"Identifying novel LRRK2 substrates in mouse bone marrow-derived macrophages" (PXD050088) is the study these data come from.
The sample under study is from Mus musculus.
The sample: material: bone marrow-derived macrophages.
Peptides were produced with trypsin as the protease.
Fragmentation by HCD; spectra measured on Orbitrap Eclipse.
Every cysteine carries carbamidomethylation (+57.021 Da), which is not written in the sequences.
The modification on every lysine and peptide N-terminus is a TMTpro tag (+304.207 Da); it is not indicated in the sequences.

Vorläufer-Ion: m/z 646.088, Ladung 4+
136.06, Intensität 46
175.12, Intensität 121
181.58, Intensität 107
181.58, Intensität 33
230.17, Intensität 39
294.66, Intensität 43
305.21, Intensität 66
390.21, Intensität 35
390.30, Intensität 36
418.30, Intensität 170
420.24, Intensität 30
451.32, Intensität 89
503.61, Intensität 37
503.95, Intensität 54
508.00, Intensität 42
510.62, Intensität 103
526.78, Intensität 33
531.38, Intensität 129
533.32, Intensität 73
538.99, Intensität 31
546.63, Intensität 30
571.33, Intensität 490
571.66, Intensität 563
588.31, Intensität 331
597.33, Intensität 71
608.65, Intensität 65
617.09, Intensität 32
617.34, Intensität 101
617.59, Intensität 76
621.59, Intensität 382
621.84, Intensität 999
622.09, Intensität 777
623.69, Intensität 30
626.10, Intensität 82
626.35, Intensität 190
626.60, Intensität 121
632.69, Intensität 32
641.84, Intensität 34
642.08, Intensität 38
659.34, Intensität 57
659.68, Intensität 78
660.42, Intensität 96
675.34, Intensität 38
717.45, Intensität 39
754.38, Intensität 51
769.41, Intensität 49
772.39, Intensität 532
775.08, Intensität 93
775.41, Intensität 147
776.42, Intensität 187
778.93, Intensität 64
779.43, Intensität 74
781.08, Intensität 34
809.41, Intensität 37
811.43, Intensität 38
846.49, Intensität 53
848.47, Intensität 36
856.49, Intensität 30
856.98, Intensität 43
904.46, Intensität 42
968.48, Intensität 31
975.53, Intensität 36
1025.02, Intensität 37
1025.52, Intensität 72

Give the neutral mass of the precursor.
It comes to 2580.323 Da, via (m/z − 1.00728) × 4.

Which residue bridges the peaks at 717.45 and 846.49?
Difference 129.04, in line with glutamate (E) (residue mass 129.04).

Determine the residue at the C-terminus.
R = arginine.

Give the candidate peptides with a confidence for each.
LLEGEEERLRLS(ph)PSPTSQR
Confidence: 99%

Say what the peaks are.
- 175.12: y(1)
- 294.66: y(5)^2
- 305.21: whole tag
- 390.21: y(3)
- 390.30: a(1)
- 418.30: b(1)
- 510.62: b(10)^3
- 531.38: b(2)
- 588.31: y(5)
- 621.59: precursor-98^4
- 621.84: precursor-98^4 iso1
- 622.09: precursor-98^4 iso2
- 641.84: precursor-17^4
- 642.08: precursor-17^4 iso1
- 660.42: b(3)
- 675.34: y(6)
- 717.45: b(4)
- 754.38: y(7)-18
- 772.39: y(7)
- 846.49: b(5)
- 856.49: b(12)-98^2
- 856.98: b(12)-98^2 iso1
- 975.53: b(6)

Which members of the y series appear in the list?
y1, y3, y5, y6 and y7.

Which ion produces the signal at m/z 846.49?
At m/z 846.49 the ion is b(5), which denotes the first 5 residues (LLEGE), charge 1+.

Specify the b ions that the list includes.
b1, b2, b3, b4, b5, b6 and b10.

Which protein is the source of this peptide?
Prelamin-A/C (Lmna, P48678), residues 379 to 397.